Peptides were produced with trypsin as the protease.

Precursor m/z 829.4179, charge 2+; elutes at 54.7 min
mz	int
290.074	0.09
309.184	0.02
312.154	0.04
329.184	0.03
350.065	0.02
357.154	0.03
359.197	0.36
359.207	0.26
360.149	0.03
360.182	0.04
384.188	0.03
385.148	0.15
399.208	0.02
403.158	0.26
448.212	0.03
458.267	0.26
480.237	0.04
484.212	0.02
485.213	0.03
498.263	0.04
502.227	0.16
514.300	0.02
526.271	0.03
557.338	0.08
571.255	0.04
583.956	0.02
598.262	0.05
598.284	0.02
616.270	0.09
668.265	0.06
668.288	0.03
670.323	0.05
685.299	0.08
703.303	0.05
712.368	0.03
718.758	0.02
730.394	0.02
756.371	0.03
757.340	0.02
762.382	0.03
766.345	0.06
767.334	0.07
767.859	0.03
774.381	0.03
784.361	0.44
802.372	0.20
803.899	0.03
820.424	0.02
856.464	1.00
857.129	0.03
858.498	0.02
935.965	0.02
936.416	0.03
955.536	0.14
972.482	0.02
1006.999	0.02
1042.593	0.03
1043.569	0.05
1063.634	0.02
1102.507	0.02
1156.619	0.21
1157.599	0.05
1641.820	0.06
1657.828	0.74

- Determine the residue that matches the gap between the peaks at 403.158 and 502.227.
  That is a gap of 99.069, so it matches valine (V) (residue mass 99.068).

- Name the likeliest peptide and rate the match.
  EC[+57.0215]IVNSVPMAVVPSR
Conf.: 99%
Competing matches: nothing close

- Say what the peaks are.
  359.207 y3, 458.267 y4, 557.338 y5, 856.464 y8, 955.536 y9, 1156.619 y11, 290.074 b2, 403.158 b3, 502.227 b4, 616.270 b5, 703.303 b6, 802.372 b7, 756.371 y14-NH3++, 385.148 b3-H2O, 484.212 b4-H2O, 598.262 b5-H2O, 685.299 b6-H2O, 784.361 b7-H2O, 774.381 a7, 820.424 parent-H2O++, 1657.828 parent

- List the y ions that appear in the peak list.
  y3, y4, y5, y8, y9 and y11.

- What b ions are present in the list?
  b2, b3, b4, b5, b6 and b7.

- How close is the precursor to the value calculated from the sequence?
  The calculated m/z equals 829.4237; accordingly, the error equals -6.9 ppm.